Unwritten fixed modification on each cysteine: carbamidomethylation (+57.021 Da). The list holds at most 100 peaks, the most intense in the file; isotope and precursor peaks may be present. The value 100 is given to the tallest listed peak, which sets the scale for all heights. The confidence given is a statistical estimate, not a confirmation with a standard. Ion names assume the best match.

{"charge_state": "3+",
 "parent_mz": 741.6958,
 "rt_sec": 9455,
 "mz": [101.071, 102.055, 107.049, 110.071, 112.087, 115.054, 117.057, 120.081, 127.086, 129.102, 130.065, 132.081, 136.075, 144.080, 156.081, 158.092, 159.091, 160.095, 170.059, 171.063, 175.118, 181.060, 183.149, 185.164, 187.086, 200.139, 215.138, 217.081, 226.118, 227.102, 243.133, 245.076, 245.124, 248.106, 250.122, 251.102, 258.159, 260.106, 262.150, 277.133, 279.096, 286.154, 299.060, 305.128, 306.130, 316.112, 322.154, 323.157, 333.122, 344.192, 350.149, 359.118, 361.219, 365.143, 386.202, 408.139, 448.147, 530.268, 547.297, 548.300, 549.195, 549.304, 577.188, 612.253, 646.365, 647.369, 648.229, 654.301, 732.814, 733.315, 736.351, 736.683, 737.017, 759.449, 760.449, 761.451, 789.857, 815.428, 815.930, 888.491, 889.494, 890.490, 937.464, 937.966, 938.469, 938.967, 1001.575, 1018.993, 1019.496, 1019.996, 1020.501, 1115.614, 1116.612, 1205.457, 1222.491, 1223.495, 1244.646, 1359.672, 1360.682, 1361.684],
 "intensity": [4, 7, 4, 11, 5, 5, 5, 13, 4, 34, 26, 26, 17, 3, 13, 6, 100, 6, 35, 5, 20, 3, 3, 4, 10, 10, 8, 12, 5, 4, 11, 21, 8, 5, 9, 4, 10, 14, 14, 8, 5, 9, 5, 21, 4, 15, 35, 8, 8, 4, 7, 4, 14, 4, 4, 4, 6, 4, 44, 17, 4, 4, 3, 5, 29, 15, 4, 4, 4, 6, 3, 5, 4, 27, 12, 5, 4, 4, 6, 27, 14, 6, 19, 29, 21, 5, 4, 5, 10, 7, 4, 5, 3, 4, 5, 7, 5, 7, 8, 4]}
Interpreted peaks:
m/z 175.118: y1+
m/z 262.150: y2+
m/z 361.219: y3+
m/z 547.297: y4+
m/z 646.365: y5+
m/z 759.449: y6+
m/z 888.491: y7+
m/z 1001.575: y8+
m/z 1115.614: y9+
m/z 815.428: y14++
m/z 937.464: y16++
m/z 1018.993: y17++
m/z 350.149: b2+
m/z 1222.491: b10+
m/z 732.814: b12++
m/z 158.092: y1-NH3+
m/z 245.124: y2-NH3+
m/z 344.192: y3-NH3+
m/z 530.268: y4-NH3+
m/z 322.154: a2+
m/z 200.139: internal AK
m/z 215.138: internal IE-CO
m/z 217.081: internal DE-CO
m/z 243.133: internal IE
m/z 245.076: internal DE
m/z 251.102: internal YD-CO
m/z 258.159: internal VW-CO
m/z 279.096: internal YD
m/z 286.154: internal VW
m/z 316.112: internal DEA
m/z 359.118: internal DEN
m/z 386.202: internal AAKD
m/z 408.139: internal YDE
m/z 102.055: Imm-E
m/z 112.087: Imm-R-NH3
m/z 136.075: Imm-Y
m/z 159.091: Imm-W
m/z 160.095: Imm-W isotope
m/z 323.157: a2+ isotope
m/z 548.300: y4+ isotope
m/z 549.304: y4+ 2nd isotope
m/z 647.369: y5+ isotope
m/z 733.315: b12++ isotope
m/z 760.449: y6+ isotope
m/z 761.451: y6+ 2nd isotope
m/z 815.930: y14++ isotope
m/z 889.494: y7+ isotope
m/z 890.490: y7+ 2nd isotope
m/z 937.966: y16++ isotope
m/z 938.469: y16++ 2nd isotope
m/z 938.967: y16++ 3rd isotope
m/z 1019.496: y17++ isotope
m/z 1019.996: y17++ 2nd isotope
m/z 1020.501: y17++ 3rd isotope
m/z 1116.612: y9+ isotope
m/z 1223.495: b10+ isotope
Peptide call: WYDEAAKDENIELVWVSR 99%
Modifications: none; Elemental formula: C101H147N25O32; Error: +0.5 ppm; Explained intensity: 66%; Bond coverage: 12 of 17; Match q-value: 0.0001; Source protein: protein-disulfide reductase (Bm1_31550, A0A0K0J682); Position in protein: 67-84; Precursor neutral mass: 2222.066 Da

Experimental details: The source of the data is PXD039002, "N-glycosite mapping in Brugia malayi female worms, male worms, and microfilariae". Species sampled: Brugia malayi. The sample: material: whole worms; time: adult male; treatment: PNGase F deglycosylation in 18O water; extract: total tryptic peptides (no enrichment). Enzyme: trypsin. The measurements were made on Q Exactive.